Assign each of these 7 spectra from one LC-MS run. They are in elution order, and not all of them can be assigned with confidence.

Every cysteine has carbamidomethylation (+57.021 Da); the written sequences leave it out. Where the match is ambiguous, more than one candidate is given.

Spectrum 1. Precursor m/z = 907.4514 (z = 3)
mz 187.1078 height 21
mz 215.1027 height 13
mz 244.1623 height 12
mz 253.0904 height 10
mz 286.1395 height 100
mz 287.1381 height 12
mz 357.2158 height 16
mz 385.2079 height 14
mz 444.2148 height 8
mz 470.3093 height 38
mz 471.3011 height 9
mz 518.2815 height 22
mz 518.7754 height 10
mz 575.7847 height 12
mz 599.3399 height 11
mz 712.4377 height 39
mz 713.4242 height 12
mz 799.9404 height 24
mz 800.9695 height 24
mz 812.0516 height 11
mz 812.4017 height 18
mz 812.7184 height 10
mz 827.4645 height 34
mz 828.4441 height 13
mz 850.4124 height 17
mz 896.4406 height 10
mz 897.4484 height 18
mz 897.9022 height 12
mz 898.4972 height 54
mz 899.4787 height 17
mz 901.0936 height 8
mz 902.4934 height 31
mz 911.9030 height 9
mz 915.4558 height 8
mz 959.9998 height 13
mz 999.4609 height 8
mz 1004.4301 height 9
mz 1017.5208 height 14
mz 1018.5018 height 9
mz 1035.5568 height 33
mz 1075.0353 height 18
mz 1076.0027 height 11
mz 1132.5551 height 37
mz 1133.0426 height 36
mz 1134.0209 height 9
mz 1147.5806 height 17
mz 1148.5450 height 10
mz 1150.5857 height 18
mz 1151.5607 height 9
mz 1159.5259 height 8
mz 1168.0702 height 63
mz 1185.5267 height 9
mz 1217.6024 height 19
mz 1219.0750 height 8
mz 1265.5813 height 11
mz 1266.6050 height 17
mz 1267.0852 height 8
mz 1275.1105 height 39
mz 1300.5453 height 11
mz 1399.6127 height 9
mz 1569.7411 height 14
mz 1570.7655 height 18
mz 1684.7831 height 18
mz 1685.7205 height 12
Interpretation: AVDVADDDDARVLVDDHADLEPVVR picked at isotope +1
P(correct): 0.99
Chemical formula: C114H183N33O44; Backbone bonds with an ion: 15 of 24; Observed mass: 2719.332 Da (M+1 peak); Order taken from the database: A1-V2, A10-D15, P22-R25
Interpreted peaks: 187.1078 [int VD-CO], 215.1027 [int VD], 286.1395 [b3], 357.2158 [a4], 385.2079 [b4], 470.3093 [y4], 518.2815 [y9^2], 599.3399 [y5], 712.4377 [y6], 827.4645 [y7], 850.4124 [y23^3], 898.4972 [y8], 901.0936 [parent-H2O^3], 902.4934 [y16^2], 959.9998 [y17^2], 1004.4301 [b19^2], 1017.5208 [y18^2], 1035.5568 [y9], 1075.0353 [y19^2], 1132.5551 [y20^2], 1150.5857 [y10], 1159.5259 [y21-NH3^2], 1168.0702 [y21^2], 1217.6024 [y22^2], 1266.6050 [y23-NH3^2], 1275.1105 [y23^2], 1569.7411 [b15], 1684.7831 [b16]

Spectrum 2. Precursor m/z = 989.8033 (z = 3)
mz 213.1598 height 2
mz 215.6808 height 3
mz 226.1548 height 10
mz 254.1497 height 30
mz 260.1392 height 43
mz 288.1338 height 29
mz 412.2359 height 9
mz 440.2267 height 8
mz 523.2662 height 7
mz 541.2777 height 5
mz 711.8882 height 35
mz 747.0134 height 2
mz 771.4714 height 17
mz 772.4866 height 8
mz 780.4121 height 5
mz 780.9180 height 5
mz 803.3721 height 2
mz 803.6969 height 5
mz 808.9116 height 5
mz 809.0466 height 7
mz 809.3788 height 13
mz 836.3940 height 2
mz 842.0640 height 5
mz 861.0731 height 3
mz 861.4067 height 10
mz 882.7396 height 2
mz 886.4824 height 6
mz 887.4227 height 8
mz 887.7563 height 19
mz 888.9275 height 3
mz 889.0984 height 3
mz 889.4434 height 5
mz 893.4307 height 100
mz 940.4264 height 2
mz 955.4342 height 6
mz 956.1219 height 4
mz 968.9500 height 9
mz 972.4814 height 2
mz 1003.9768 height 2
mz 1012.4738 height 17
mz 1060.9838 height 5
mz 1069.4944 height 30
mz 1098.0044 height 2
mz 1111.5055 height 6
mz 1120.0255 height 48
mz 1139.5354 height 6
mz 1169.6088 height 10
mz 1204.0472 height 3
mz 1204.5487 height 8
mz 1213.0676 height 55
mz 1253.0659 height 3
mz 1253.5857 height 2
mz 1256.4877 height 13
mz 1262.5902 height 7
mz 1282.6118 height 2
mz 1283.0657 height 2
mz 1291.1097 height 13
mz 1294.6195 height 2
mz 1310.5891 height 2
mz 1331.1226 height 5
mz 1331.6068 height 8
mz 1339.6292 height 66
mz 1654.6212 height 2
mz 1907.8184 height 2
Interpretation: TWPGVWTNSCCGHPRPGEDIALAVER picked at isotope +2
P(correct): 0.99
Chemical formula: C128H193N39O39S2; Backbone bonds with an ion: 15 of 25; Observed mass: 2966.388 Da (M+2 peak); Order taken from the database: T1-W2, C11-G12, P14-R15, P16-E18, I20-V24, E25-R26
Interpreted peaks: 254.1497 [int PGV], 260.1392 [a2], 288.1338 [b2], 440.2267 [int WPGV], 523.2662 [b5-H2O], 541.2777 [b5], 711.8882 [y13^2], 771.4714 [y7], 780.4121 [y14^2], 780.9180 [y14^2 13C], 861.0731 [y23^3], 861.4067 [y23^3 13C], 886.4824 [y8], 888.9275 [y16^2], 968.9500 [y17^2], 1003.9768 [y18-NH3^2], 1012.4738 [y18^2], 1060.9838 [y19-NH3^2], 1069.4944 [y19^2], 1111.5055 [y20-NH3^2], 1120.0255 [y20^2], 1169.6088 [y11], 1204.0472 [y21-H2O^2], 1204.5487 [y21-NH3^2], 1213.0676 [y21^2], 1253.5857 [y22-H2O^2], 1262.5902 [y22^2], 1282.6118 [y23-NH3^2], 1291.1097 [y23^2], 1331.1226 [y24-NH3^2], 1331.6068 [b24^2], 1339.6292 [y24^2]

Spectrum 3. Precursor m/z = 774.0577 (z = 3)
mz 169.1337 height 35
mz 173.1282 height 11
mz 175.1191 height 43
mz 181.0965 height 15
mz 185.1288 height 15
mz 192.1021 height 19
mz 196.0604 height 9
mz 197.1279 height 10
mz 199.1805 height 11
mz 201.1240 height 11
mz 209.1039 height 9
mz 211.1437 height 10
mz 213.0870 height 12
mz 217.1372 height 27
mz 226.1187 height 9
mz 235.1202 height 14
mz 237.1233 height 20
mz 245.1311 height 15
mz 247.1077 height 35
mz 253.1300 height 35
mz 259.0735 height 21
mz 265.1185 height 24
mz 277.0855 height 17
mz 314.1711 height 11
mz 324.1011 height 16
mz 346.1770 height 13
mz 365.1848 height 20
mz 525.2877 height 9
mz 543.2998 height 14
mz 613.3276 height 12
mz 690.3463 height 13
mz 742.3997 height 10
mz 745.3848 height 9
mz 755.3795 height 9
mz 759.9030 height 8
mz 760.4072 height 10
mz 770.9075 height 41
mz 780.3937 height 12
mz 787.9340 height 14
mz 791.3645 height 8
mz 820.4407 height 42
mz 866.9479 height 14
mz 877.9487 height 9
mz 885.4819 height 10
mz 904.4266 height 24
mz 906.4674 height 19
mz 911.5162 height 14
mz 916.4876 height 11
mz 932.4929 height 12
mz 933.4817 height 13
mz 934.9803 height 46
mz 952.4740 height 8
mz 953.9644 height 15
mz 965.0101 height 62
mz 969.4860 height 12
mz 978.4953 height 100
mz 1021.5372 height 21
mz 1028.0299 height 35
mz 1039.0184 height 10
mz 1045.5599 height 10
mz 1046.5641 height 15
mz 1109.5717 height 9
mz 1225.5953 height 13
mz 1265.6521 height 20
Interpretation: YTVSGGDVGGTVAEILAADRPDR picked at isotope +1
P(correct): 0.85
Runners-up: YTVSGGDVGGTVAELLAADRPDR picked at isotope +1 0.10
Chemical formula: C98H159N29O36; Backbone bonds with an ion: 11 of 22; Observed mass: 2319.151 Da (M+1 peak); Order taken from the database: Y1-T2, G10-A17, A18-D19, R20-D22
Interpreted peaks (first sequence): 173.1282 [int TV-CO], 175.1191 [y1], 185.1288 [int LA], 201.1240 [int TV], 213.0870 [int PD], 237.1233 [a2], 247.1077 [b2-H2O], 265.1185 [b2], 314.1711 [int AEI], 346.1770 [b3-H2O], 365.1848 [y6^2], 525.2877 [y4-H2O], 543.2998 [y4], 742.3997 [y14^2], 770.9075 [y15^2], 820.4407 [y16^2], 877.9487 [y17^2], 906.4674 [y18^2], 934.9803 [y19^2], 969.4860 [y20-H2O^2], 978.4953 [y20^2], 1028.0299 [y21^2]

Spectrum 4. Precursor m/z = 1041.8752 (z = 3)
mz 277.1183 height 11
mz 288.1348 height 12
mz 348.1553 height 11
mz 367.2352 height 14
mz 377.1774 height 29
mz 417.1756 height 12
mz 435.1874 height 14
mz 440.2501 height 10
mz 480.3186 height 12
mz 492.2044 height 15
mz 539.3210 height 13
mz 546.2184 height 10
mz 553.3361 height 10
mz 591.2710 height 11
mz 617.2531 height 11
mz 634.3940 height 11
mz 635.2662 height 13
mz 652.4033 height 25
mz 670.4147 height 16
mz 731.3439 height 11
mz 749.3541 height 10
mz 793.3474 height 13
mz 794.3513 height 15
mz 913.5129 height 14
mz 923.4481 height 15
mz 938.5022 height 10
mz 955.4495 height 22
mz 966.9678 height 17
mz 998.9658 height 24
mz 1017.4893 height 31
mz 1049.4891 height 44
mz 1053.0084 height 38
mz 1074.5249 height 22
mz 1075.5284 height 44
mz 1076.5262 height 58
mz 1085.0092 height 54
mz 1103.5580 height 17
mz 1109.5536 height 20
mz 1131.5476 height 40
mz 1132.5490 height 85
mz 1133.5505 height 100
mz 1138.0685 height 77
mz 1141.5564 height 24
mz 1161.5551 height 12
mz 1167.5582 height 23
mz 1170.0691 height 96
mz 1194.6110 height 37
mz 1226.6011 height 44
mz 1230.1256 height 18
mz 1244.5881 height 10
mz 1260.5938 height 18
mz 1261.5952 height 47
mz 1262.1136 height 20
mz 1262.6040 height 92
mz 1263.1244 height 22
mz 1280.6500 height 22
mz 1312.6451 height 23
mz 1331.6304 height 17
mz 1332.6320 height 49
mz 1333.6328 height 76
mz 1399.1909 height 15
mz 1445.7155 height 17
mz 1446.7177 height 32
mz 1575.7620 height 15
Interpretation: VLLTATALGLATSPM(+15.99)SQAIDVEGMREQFR picked at isotope +2
P(correct): 0.45
Runners-up: VLLTATALGLATSPMSQAIDVEGM(+15.99)REQFR picked at isotope +2 0.40
Observed mass: 3122.604 Da (M+2 peak)
Interpreted peaks (first sequence): 480.3186 [b5-H2O], 652.4033 [b7-H2O], 670.4147 [b7], 923.4481 [y7], 955.4495 [y16^2], 966.9678 [y17-CH4SO^2], 998.9658 [y17^2], 1017.4893 [y18-CH4SO^2], 1049.4891 [y18^2], 1053.0084 [y19-CH4SO^2], 1085.0092 [y19^2], 1109.5536 [y20-CH4SO^2], 1132.5490 [y20-H2O^2], 1133.5505 [y9-H2O], 1138.0685 [y21-CH4SO^2], 1141.5564 [y20^2], 1161.5551 [y21-NH3^2], 1170.0691 [y21^2], 1194.6110 [y22-CH4SO^2], 1226.6011 [y22^2], 1230.1256 [y23-CH4SO^2], 1262.1136 [y23^2], 1280.6500 [y24-CH4SO^2], 1312.6451 [y24^2], 1446.7177 [y27-NH3^2]

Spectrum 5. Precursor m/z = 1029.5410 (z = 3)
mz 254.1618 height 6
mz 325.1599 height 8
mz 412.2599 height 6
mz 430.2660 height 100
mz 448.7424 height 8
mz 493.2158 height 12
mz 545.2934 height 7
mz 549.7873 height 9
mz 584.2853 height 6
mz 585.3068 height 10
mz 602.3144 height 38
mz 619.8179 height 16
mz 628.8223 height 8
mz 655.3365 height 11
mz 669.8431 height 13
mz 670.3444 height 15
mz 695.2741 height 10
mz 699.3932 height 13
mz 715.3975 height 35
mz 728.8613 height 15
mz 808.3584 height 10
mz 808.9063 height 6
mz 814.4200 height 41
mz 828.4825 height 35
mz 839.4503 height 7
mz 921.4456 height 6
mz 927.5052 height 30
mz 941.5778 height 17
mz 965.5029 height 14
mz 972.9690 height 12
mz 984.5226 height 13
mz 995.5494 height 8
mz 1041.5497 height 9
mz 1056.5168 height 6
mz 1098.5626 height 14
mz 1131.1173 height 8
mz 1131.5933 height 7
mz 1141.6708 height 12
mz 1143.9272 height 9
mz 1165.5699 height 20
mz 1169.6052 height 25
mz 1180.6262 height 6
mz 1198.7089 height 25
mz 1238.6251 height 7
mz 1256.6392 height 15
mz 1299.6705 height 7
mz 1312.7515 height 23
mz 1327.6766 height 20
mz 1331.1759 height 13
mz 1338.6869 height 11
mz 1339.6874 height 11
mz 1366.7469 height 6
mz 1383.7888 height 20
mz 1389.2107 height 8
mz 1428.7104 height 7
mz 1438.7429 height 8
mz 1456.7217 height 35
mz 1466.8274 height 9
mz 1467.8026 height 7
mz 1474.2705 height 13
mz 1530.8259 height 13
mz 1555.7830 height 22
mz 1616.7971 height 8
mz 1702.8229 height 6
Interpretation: RPANFLDIGGGASAEVM(+15.99)ANGLSIILGDPSVK picked at isotope +1
P(correct): 0.99
Chemical formula: C134H221N37O44S; Backbone bonds with an ion: 22 of 30; Observed mass: 3085.601 Da (M+1 peak); Order taken from the database: R1-P2, A3-L6, L21-S22, P28-K31
Interpreted peaks: 254.1618 [b2], 412.2599 [y4-H2O], 430.2660 [y4], 545.2934 [y5], 549.7873 [b11^2], 585.3068 [b12^2], 602.3144 [y6], 619.8179 [b13-H2O^2], 628.8223 [b13^2], 655.3365 [b14-H2O^2], 699.3932 [b6], 715.3975 [y7], 728.8613 [b15^2], 814.4200 [b7], 828.4825 [y8], 927.5052 [b8], 941.5778 [y9], 972.9690 [b20^2], 984.5226 [b9], 1041.5497 [b10], 1098.5626 [b11], 1141.6708 [y11], 1169.6052 [b12], 1198.7089 [y12], 1238.6251 [b13-H2O], 1256.6392 [b13], 1312.7515 [y13], 1327.6766 [b14], 1366.7469 [y14-NH3], 1383.7888 [y14], 1456.7217 [b15], 1466.8274 [y15-CH4SO], 1530.8259 [y15], 1555.7830 [b16], 1702.8229 [b17]

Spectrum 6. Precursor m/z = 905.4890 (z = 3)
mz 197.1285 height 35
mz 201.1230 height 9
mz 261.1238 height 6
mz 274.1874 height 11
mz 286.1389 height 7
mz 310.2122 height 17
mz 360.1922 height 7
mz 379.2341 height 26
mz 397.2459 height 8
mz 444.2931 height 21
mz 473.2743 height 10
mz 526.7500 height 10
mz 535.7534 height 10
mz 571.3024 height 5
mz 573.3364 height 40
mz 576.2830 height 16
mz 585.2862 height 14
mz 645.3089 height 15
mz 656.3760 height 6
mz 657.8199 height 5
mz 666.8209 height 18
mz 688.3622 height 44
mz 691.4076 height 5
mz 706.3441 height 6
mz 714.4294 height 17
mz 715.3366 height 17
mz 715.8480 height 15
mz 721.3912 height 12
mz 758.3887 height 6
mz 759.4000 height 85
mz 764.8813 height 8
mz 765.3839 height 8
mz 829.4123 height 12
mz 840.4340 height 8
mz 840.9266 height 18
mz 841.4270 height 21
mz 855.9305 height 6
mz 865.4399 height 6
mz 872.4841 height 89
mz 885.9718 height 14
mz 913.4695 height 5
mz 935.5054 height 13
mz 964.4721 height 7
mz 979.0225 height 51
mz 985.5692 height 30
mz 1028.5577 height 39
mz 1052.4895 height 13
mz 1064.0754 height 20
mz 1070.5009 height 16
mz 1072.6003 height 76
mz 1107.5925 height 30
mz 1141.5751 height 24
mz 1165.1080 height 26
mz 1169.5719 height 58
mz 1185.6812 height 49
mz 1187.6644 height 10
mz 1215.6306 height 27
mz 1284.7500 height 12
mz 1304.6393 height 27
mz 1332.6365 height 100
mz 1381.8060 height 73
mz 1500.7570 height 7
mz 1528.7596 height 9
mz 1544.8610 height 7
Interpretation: SGGTWRPSPGSVYPVLSLLADEGLVR picked at isotope +1
P(correct): 0.99
Chemical formula: C122H193N33O37; Backbone bonds with an ion: 14 of 25; Observed mass: 2713.445 Da (M+1 peak); Order taken from the database: S1-R6, P7-S11, G23-L24, V25-R26
Interpreted peaks: 197.1285 [int PV], 201.1230 [int LS], 261.1238 [int YP], 274.1874 [y2], 310.2122 [int PVL], 360.1922 [int VYP], 397.2459 [int PVLS], 444.2931 [y4], 473.2743 [int YPVL], 526.7500 [b11-H2O^2], 535.7534 [b11^2], 573.3364 [y5], 576.2830 [b12-H2O^2], 585.2862 [b12^2], 645.3089 [b6], 657.8199 [b13-H2O^2], 666.8209 [b13^2], 688.3622 [y6], 691.4076 [y13^2], 706.3441 [b14-H2O^2], 759.4000 [y7], 764.8813 [b15^2], 765.3839 [b15^2 13C], 855.9305 [b17-H2O^2], 872.4841 [y8], 985.5692 [y9], 1052.4895 [b11-H2O], 1070.5009 [b11], 1072.6003 [y10], 1141.5751 [a12], 1169.5719 [b12], 1185.6812 [y11], 1284.7500 [y12], 1304.6393 [a13], 1332.6365 [b13], 1381.8060 [y13], 1500.7570 [a15], 1528.7596 [b15], 1544.8610 [y14]

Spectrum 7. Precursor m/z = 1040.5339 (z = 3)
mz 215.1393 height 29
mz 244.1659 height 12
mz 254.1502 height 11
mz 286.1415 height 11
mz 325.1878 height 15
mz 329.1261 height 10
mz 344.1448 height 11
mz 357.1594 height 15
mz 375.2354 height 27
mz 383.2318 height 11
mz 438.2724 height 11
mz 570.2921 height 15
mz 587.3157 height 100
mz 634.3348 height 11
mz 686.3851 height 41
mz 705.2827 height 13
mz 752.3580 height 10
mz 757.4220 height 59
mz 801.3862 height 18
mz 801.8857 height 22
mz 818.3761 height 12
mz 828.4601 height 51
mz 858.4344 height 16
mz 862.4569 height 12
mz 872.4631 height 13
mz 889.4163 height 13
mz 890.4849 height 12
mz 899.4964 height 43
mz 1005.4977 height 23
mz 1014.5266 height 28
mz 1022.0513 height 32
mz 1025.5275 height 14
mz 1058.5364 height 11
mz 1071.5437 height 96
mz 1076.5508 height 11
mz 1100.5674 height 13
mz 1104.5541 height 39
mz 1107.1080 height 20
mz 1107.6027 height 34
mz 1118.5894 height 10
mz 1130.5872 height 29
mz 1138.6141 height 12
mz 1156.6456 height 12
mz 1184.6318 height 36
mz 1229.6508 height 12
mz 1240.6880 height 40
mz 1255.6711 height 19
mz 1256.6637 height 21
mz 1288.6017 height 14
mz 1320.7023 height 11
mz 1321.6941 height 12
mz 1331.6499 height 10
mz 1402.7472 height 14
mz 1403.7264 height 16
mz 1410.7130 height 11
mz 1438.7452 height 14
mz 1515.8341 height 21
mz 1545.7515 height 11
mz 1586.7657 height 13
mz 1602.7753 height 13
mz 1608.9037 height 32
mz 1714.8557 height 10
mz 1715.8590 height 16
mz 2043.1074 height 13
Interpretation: LVVDDCFRVPEVDGLFALGDAAAVPDVTR picked at isotope +3
P(correct): 0.99
Chemical formula: C138H218N36O44S; Backbone bonds with an ion: 13 of 28; Observed mass: 3118.580 Da (M+3 peak); Order taken from the database: L1-V9, P10-G14, P25-D26, V27-R29
Interpreted peaks: 286.1415 [int DGL], 344.1448 [int EVD], 375.2354 [y3], 570.2921 [y5-NH3], 587.3157 [y5], 686.3851 [y6], 757.4220 [y7], 801.3862 [b14^2], 801.8857 [b14^2 13C], 828.4601 [y8], 899.4964 [y9], 1014.5266 [y10], 1071.5437 [y11], 1104.5541 [b9], 1184.6318 [y12], 1255.6711 [y13], 1256.6637 [y13 13C], 1402.7472 [y14], 1515.8341 [y15], 1714.8557 [b15], 1715.8590 [b15 13C]

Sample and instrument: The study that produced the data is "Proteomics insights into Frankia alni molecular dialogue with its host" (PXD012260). Biological source: Frankia alni ACN14a. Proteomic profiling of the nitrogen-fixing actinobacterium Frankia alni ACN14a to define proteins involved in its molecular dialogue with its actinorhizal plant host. Recorded for this sample: strain: ACN14a. The peptides come from proteins digested with trypsin. MS/MS acquired on Q Exactive.